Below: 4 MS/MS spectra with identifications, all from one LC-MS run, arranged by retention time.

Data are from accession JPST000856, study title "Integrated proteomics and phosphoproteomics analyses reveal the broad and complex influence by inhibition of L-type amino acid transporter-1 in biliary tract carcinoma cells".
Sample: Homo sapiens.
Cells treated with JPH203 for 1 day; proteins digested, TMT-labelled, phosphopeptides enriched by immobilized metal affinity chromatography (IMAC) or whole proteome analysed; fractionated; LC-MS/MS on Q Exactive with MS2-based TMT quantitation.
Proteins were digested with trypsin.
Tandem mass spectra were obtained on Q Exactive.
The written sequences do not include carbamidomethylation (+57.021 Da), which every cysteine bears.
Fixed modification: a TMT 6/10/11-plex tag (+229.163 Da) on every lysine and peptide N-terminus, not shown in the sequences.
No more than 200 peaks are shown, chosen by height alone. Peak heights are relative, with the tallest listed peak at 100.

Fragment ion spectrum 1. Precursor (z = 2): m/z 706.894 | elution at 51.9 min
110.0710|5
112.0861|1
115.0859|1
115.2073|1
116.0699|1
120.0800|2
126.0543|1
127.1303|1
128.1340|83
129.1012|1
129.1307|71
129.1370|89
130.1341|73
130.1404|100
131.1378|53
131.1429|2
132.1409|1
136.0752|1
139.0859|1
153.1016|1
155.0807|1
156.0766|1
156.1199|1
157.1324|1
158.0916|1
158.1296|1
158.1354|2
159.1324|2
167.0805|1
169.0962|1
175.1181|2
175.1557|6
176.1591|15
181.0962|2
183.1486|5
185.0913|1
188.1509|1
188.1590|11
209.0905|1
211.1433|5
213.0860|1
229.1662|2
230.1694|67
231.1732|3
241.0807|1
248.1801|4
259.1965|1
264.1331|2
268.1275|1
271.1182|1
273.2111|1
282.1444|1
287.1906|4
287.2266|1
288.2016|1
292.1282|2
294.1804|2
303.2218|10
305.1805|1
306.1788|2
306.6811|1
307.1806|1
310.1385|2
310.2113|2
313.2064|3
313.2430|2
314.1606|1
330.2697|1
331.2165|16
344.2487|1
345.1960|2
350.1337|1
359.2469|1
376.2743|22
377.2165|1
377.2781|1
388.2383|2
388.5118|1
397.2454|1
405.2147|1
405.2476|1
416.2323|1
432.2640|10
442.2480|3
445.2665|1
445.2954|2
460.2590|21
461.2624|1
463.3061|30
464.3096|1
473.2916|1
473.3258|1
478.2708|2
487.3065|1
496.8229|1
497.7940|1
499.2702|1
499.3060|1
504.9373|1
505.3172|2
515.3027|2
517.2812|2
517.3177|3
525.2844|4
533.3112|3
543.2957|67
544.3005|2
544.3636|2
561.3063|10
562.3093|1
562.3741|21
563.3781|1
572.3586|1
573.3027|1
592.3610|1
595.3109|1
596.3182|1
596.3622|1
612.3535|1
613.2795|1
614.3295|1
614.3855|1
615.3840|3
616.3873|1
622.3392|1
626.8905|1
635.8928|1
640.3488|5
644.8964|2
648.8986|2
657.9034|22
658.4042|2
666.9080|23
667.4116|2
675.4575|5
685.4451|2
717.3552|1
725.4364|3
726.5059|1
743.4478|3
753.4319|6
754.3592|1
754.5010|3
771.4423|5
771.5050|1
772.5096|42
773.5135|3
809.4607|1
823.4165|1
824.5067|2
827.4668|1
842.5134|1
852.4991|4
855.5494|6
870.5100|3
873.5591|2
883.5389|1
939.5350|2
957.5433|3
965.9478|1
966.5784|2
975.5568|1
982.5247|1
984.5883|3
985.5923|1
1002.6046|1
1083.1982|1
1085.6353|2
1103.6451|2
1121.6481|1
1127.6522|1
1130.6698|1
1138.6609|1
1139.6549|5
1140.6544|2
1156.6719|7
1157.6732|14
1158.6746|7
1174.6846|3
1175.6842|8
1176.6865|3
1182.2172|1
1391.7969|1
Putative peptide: TET(+79.97)PIVSK (0.99)
What each peak is:
| m/z | ion |
|---|---|
| 127.13 | reporter |
| 128.13 | reporter |
| 129.13 | reporter |
| 129.14 | reporter |
| 130.13 | reporter |
| 130.14 | reporter |
| 131.14 | reporter |
| 131.14 | reporter |
| 132.14 | reporter isotope |
| 183.15 | PI-28 internal |
| 211.14 | PI internal |
| 230.17 | intact tag |
| 231.17 | intact tag isotope |
| 303.22 | a1 |
| 310.21 | PIV internal |
| 331.22 | b1 |
| 359.25 | y1-17 |
| 376.27 | y1 |
| 377.28 | y1 isotope |
| 397.25 | PIVS internal |
| 432.26 | a2 |
| 442.25 | b2-18 |
| 445.30 | y2-18 |
| 460.26 | b2 |
| 461.26 | b2 isotope |
| 463.31 | y2 |
| 464.31 | y2 isotope |
| 543.30 | b3-98 |
| 544.30 | b3-98 isotope |
| 544.36 | y3-18 |
| 562.37 | y3 |
| 563.38 | y3 isotope |
| 613.28 | a3 |
| 640.35 | b4-98 |
| 657.90 | precursor-98^2+ |
| 658.40 | precursor-98^2+ isotope |
| 675.46 | y4 |
| 753.43 | b5-98 |
| 754.50 | y5-18 |
| 772.51 | y5 |
| 773.51 | y5 isotope |
| 852.50 | b6-98 |
| 855.55 | y6-98 |
| 939.54 | b7-98 |
| 984.59 | y7-98 |
| 985.59 | y7-98 isotope |

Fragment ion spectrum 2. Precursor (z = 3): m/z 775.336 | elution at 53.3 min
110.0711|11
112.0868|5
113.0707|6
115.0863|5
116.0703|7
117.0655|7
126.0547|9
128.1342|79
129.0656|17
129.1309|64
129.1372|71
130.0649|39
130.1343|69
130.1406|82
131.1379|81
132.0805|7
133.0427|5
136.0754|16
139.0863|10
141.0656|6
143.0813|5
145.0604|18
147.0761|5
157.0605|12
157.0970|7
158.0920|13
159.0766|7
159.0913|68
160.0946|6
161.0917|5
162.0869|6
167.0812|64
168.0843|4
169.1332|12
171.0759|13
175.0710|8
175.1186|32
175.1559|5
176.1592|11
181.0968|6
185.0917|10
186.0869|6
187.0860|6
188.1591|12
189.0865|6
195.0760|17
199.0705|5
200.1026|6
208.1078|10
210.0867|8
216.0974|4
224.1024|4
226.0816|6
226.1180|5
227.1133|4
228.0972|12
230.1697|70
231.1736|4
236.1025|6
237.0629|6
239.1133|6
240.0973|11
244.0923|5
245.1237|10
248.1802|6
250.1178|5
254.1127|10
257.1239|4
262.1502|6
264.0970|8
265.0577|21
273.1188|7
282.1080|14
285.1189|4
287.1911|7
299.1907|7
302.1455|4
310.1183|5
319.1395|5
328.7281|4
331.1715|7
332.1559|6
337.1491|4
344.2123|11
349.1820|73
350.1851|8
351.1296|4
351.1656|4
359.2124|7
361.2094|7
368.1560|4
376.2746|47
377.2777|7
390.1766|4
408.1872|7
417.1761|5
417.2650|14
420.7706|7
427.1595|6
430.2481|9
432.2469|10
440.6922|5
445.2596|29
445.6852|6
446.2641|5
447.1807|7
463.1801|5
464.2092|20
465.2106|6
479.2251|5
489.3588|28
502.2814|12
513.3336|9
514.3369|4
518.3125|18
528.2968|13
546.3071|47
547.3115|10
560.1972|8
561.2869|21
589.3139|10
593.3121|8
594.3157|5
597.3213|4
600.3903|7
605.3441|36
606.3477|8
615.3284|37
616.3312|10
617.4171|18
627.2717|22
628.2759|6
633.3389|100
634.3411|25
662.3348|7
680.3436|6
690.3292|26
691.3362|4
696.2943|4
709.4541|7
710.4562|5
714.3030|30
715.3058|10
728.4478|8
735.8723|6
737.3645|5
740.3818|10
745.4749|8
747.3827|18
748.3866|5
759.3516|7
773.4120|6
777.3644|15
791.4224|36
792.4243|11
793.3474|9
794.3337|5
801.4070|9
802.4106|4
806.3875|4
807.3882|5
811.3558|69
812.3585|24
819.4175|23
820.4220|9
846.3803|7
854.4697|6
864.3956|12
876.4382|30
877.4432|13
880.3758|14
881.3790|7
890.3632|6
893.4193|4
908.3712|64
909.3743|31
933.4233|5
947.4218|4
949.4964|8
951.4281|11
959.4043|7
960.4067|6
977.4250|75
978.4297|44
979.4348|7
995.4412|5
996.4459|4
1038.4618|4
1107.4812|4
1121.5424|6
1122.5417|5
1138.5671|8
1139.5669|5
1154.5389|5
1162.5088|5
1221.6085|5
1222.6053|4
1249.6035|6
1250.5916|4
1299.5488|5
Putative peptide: GGTTSWGTSGQPS(+79.97)PSYDSSR (0.99)
What each peak is:
| m/z | ion |
|---|---|
| 112.09 | Imm-R-17 |
| 117.07 | SG-28 internal |
| 128.13 | reporter |
| 129.13 | reporter |
| 129.14 | reporter |
| 130.13 | reporter |
| 130.14 | reporter |
| 131.14 | reporter |
| 136.08 | Imm-Y |
| 141.07 | GT-18 internal |
| 145.06 | SG internal |
| 147.08 | SS-28 internal |
| 157.06 | SS-18 internal |
| 157.10 | PS-28 internal |
| 158.09 | y1-17 |
| 159.08 | GT internal |
| 159.09 | Imm-W |
| 160.09 | Imm-W isotope |
| 161.09 | TS-28 internal |
| 167.08 | PS-18 internal |
| 168.08 | PS-18 internal isotope |
| 171.08 | TS-18 internal |
| 175.07 | SS internal |
| 175.12 | y1 |
| 185.09 | PS internal |
| 186.09 | GQ internal |
| 189.09 | TS internal |
| 226.12 | QP internal |
| 230.17 | intact tag |
| 231.17 | intact tag isotope |
| 237.06 | PS(+79.97)-28 internal |
| 245.12 | y2-17 |
| 262.15 | y2 |
| 265.06 | PS(+79.97) internal |
| 273.12 | SGQ internal |
| 287.19 | b1 |
| 331.17 | y3-18 |
| 332.16 | y3-17 |
| 344.21 | b2 |
| 349.18 | y3 |
| 350.19 | y3 isotope |
| 417.27 | a3 |
| 440.69 | y8-98^2+ |
| 445.26 | b3 |
| 446.26 | b3 isotope |
| 447.18 | y4-17 |
| 463.18 | PSYD internal |
| 464.21 | y4 |
| 465.21 | y4 isotope |
| 518.31 | a4 |
| 528.30 | b4-18 |
| 546.31 | b4 |
| 547.31 | b4 isotope |
| 605.34 | a5 |
| 606.35 | a5 isotope |
| 615.33 | b5-18 |
| 616.33 | b5-18 isotope |
| 627.27 | y5 |
| 628.28 | y5 isotope |
| 633.34 | b5 |
| 634.34 | b5 isotope |
| 696.29 | y6-18 |
| 714.30 | y6 |
| 715.31 | y6 isotope |
| 791.42 | a6 |
| 792.42 | a6 isotope |
| 793.35 | y7-18 |
| 794.33 | y7-17 |
| 801.41 | b6-18 |
| 802.41 | b6-18 isotope |
| 811.36 | y7 |
| 812.36 | y7 isotope |
| 819.42 | b6 |
| 820.42 | b6 isotope |
| 876.44 | b7 |
| 877.44 | b7 isotope |
| 880.38 | y8-98 |
| 881.38 | y8-98 isotope |
| 977.43 | y9-98 |
| 978.43 | y9-98 isotope |
| 979.43 | y9-98 2nd isotope |
| 1121.54 | b10 |
| 1122.54 | b10 isotope |
| 1162.51 | y11-98 |
| 1221.61 | a11 |
| 1222.61 | a11 isotope |
| 1249.60 | b11 |

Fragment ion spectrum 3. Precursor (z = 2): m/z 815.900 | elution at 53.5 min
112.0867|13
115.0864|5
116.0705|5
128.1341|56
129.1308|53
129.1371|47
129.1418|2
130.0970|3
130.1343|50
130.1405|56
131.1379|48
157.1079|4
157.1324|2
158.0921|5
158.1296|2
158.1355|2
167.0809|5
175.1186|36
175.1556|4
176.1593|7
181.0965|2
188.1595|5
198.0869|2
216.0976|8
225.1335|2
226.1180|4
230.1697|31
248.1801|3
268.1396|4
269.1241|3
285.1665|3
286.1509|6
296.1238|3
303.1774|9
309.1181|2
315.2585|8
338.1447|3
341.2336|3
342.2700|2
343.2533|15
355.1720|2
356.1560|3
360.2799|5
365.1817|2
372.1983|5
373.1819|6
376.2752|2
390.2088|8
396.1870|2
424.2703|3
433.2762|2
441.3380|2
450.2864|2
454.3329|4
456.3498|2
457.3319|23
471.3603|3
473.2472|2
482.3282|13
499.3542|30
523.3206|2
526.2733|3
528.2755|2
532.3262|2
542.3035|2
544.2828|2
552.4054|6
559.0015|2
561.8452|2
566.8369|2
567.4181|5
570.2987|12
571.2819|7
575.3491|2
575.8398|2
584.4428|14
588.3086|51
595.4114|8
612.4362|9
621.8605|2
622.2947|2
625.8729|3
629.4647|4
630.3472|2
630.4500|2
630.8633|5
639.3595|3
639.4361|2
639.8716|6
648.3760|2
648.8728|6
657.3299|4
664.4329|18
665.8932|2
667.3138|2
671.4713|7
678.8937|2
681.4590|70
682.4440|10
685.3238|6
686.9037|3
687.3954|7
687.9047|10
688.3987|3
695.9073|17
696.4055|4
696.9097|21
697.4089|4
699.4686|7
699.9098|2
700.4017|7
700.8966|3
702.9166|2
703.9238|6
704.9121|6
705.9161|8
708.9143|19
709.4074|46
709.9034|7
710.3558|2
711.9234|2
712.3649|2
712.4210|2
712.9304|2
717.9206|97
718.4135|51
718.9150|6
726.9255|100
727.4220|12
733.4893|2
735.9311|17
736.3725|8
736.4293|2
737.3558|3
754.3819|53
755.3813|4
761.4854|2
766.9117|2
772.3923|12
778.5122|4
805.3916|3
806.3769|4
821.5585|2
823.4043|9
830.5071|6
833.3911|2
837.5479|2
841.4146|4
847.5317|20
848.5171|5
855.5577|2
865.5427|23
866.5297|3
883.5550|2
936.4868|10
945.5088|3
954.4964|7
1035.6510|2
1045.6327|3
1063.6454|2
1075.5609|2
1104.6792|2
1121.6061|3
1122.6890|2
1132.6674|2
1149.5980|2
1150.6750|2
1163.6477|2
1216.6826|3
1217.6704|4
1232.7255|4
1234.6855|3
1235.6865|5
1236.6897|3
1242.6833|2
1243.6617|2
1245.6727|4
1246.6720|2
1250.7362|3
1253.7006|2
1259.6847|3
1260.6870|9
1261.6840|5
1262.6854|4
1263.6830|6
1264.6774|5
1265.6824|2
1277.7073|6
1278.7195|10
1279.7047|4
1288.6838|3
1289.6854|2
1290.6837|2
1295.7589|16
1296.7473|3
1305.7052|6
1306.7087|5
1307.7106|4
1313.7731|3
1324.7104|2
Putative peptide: LRLS(+79.97)PS(+79.97)PTSQR (0.98)
What each peak is:
| m/z | ion |
|---|---|
| 112.09 | Imm-R-17 |
| 128.13 | reporter |
| 129.13 | reporter |
| 129.14 | reporter |
| 129.14 | reporter |
| 130.13 | reporter |
| 130.14 | reporter |
| 131.14 | reporter |
| 157.11 | y1-18 |
| 158.09 | y1-17 |
| 175.12 | y1 |
| 230.17 | intact tag |
| 285.17 | y2-18 |
| 286.15 | y2-17 |
| 303.18 | y2 |
| 315.26 | a1 |
| 343.25 | b1 |
| 372.20 | y3-18 |
| 373.18 | y3-17 |
| 390.21 | y3 |
| 471.36 | a2 |
| 473.25 | y4-18 |
| 482.33 | b2-17 |
| 499.35 | b2 |
| 570.30 | y5-18 |
| 571.28 | y5-17 |
| 584.44 | a3 |
| 588.31 | y5 |
| 595.41 | b3-17 |
| 612.44 | b3 |
| 657.33 | y6-98 |
| 681.46 | b4-98 |
| 754.38 | y7-98 |
| 755.38 | y7-98 isotope |
| 766.91 | precursor-98^2+ |
| 778.51 | b5-98 |
| 945.51 | b6-98 |

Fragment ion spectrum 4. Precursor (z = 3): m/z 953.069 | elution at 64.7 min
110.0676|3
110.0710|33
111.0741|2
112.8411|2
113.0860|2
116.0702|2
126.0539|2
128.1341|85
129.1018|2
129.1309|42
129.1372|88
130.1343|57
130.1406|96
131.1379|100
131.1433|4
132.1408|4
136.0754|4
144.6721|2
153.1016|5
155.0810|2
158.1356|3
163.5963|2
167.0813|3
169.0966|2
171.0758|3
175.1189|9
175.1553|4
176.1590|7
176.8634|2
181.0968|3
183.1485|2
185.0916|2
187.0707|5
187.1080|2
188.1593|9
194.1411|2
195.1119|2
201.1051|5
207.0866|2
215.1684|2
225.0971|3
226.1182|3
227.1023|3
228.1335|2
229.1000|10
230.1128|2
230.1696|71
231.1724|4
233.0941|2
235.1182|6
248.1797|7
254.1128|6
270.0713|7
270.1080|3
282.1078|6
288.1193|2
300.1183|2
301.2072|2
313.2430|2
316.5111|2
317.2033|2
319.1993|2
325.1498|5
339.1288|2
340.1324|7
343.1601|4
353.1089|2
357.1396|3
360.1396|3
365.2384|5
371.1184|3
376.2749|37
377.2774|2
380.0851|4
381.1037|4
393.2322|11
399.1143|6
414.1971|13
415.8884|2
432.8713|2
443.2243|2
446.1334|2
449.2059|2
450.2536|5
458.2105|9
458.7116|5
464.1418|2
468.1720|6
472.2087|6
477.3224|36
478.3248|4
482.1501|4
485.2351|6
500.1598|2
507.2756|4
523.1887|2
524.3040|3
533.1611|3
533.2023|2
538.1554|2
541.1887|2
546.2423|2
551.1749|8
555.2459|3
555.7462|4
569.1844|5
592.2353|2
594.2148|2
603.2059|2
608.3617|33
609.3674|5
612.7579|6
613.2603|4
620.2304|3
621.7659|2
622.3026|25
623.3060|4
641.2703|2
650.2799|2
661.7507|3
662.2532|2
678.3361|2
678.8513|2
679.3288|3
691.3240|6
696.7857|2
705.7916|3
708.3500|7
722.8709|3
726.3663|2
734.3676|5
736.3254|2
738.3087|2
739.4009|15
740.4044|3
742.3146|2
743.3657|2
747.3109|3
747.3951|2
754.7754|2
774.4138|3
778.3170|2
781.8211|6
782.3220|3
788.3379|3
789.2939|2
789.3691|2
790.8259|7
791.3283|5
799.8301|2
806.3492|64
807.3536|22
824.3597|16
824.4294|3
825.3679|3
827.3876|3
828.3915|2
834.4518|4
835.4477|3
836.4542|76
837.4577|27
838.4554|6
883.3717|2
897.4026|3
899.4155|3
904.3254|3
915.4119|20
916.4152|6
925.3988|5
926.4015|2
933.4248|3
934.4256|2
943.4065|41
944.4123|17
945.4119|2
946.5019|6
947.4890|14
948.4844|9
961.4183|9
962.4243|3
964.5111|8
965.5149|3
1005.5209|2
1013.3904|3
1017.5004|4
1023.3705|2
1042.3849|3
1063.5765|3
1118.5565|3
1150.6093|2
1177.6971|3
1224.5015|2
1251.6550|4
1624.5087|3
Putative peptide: YGGDS(+79.97)DHPS(+79.97)DGETSVQPMMTK (0.85); else YGGDS(+79.97)DHPSDGET(+79.97)SVQPMMTK (0.05)
Too few site-determining ions to place the modification firmly.
What each peak is for the leading candidate:
| m/z | ion |
|---|---|
| 110.07 | Imm-H |
| 111.07 | Imm-H isotope |
| 128.13 | reporter |
| 129.13 | reporter |
| 129.14 | reporter |
| 130.13 | reporter |
| 130.14 | reporter |
| 131.14 | reporter |
| 131.14 | reporter |
| 132.14 | reporter isotope |
| 136.08 | Imm-Y |
| 169.10 | SV-18 internal |
| 187.07 | GE internal |
| 187.11 | SV internal |
| 201.11 | PM-28 internal |
| 226.12 | QP internal |
| 228.13 | VQ internal |
| 229.10 | PM internal |
| 230.17 | intact tag |
| 231.17 | intact tag isotope |
| 233.09 | MT internal |
| 235.12 | HP internal |
| 270.11 | GET-18 internal |
| 288.12 | GET internal |
| 360.14 | PMM internal |
| 365.24 | a1 |
| 376.27 | y1 |
| 377.28 | y1 isotope |
| 380.09 | PS(+79.97)D internal |
| 393.23 | b1 |
| 450.25 | b2 |
| 472.21 | b7-98^2+ |
| 477.32 | y2 |
| 478.32 | y2 isotope |
| 507.28 | b3 |
| 608.36 | y3 |
| 609.37 | y3 isotope |
| 622.30 | b4 |
| 623.31 | b4 isotope |
| 661.75 | b10-98^2+ |
| 662.25 | b10-98^2+ isotope |
| 691.32 | b5-98 |
| 739.40 | y4 |
| 740.40 | y4 isotope |
| 754.78 | b12-98^2+ |
| 789.29 | b5 |
| 806.35 | b6-98 |
| 807.35 | b6-98 isotope |
| 836.45 | y5 |
| 837.46 | y5 isotope |
| 838.46 | y5 2nd isotope |
| 904.33 | b6 |
| 943.41 | b7-98 |
| 944.41 | b7-98 isotope |
| 945.41 | b7-98 2nd isotope |
| 946.50 | y6-18 |
| 947.49 | y6-17 |
| 948.48 | y6-17 isotope |
| 964.51 | y6 |
| 965.51 | y6 isotope |
| 1023.37 | b7-18 |
| 1063.58 | y7 |
| 1150.61 | y8 |
| 1251.66 | y9 |